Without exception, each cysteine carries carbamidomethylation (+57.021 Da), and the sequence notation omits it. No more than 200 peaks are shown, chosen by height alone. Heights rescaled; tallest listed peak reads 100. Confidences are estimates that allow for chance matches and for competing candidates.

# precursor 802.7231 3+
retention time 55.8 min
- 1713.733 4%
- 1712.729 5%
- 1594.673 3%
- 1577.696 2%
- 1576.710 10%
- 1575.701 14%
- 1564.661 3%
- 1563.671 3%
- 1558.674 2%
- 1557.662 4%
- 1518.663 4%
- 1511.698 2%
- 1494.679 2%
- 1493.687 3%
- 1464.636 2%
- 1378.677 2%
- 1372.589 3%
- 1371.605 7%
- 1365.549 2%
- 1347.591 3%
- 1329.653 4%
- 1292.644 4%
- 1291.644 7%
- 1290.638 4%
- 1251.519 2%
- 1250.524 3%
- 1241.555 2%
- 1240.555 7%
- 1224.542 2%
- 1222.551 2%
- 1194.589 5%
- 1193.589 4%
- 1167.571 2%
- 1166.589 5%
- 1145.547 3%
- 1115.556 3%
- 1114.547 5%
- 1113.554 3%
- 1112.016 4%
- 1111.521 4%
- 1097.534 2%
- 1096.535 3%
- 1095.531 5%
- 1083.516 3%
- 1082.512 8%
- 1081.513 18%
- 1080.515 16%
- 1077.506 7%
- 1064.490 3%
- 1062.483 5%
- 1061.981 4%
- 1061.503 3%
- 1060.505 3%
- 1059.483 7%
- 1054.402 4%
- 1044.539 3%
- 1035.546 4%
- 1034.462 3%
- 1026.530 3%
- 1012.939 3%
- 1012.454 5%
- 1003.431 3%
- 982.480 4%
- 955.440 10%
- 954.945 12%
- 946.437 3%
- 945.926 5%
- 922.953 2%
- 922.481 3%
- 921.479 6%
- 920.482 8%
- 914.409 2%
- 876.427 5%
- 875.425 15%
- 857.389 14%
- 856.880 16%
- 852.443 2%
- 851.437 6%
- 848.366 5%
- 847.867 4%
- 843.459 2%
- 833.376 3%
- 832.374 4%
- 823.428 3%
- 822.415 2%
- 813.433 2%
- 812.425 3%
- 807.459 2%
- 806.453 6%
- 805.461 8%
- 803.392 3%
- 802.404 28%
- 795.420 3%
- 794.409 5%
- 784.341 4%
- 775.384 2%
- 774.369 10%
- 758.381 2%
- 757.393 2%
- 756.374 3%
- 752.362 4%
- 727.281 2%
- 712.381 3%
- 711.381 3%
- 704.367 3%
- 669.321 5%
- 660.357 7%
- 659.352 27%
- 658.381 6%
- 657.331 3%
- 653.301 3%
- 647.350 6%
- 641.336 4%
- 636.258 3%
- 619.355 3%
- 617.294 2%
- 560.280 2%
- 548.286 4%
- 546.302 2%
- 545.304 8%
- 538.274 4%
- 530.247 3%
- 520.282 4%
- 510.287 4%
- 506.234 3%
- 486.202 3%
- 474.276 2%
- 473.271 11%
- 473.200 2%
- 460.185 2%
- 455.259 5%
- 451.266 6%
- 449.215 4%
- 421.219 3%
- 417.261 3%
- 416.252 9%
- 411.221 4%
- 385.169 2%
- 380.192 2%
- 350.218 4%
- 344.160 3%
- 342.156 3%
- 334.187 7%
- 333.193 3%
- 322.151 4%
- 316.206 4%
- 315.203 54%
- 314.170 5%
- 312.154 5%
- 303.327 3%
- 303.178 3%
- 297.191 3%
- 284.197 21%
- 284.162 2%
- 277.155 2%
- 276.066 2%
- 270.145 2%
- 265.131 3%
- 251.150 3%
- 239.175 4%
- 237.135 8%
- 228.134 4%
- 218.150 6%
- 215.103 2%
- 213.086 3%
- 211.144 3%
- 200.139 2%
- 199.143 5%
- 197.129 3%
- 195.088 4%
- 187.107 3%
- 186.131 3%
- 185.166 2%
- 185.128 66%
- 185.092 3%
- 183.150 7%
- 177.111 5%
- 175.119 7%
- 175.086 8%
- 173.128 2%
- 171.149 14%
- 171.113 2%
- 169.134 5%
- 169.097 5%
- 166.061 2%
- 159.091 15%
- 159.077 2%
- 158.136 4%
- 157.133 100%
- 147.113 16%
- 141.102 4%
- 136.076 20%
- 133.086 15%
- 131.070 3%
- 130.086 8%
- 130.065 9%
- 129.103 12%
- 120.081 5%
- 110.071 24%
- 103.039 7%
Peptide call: AIVVDPVHGFMYW(+15.99)TDWGTPAK
Estimated probability: 0.99
Alternatives: n/a
Intensity explained: 61%
Protein: Low-density lipoprotein receptor (LDLR, P01130)
Location: 521-541
Precursor neutral mass: 2405.147 Da
Order not fixed by the main ion series: A1-I2, P6-V7
Fragment annotation: 110.071 immonium H, 120.081 immonium F, 129.103 y1-H2O, 130.086 y1-NH3, 136.076 immonium Y, 141.102 PA-CO internal, 147.113 y1, 157.133 a2, 158.136 a2 M+1, 159.077 GT internal, 159.091 immonium W, 169.097 PA internal, 169.134 PV-CO internal, 171.149 VV-CO internal, 185.092 DP-CO internal, 185.128 b2, 186.131 b2 M+1, 187.107 VD-CO internal, 195.088 HG internal, 197.129 PV internal, 199.143 VV internal, 200.139 y2-H2O, 213.086 DP internal, 215.103 VD internal, 218.150 y2, 228.134 y5-H2O++, 237.135 VH internal, 270.145 TPA internal, 284.197 b3, 297.191 y3-H2O, 312.154 VDP internal, 314.170 VVD internal, 315.203 y3, 316.206 y3 M+1, 334.187 PVH internal, 342.156 HGF internal, 411.221 VVDP internal, 416.252 y4, 449.215 DPVH internal, 455.259 y5-H2O, 460.185 TDWG internal, 473.271 y5, 474.276 y5 M+1, 530.247 y9-H2O++, 538.274 PVHGF internal, 641.336 y6-H2O, 659.352 y6, 660.357 y6 M+1, 669.321 PVHGFM internal, 756.374 y7-H2O, 774.369 y7, 847.867 y14-H2O++, 848.366 y14-NH3++, 856.880 y14++, 857.389 y14++ M+1, 875.425 y8, 876.427 y8 M+1, 945.926 y16-H2O++, 954.945 y16++, 955.440 y16++ M+1, 1003.431 y17-H2O++, 1012.454 y17++, 1035.546 b10, 1059.483 y9-H2O, 1061.981 y18++, 1062.483 y18++ M+1, 1077.506 y9, 1111.521 y19++, 1112.016 y19++ M+1, 1166.589 b11, 1222.551 y10-H2O, 1240.555 y10, 1241.555 y10 M+1, 1329.653 b12, 1371.605 y11, 1518.663 y12, 1557.662 y13-H2O, 1558.674 y13-H2O M+1, 1575.701 y13, 1576.710 y13 M+1, 1712.729 y14, 1713.733 y14 M+1

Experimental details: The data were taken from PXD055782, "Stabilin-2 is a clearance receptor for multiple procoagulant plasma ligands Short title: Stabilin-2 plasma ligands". Biological source: Homo sapiens. Enzymatic digestion was performed using trypsin. Fragment spectra were generated by HCD and measured on Q Exactive.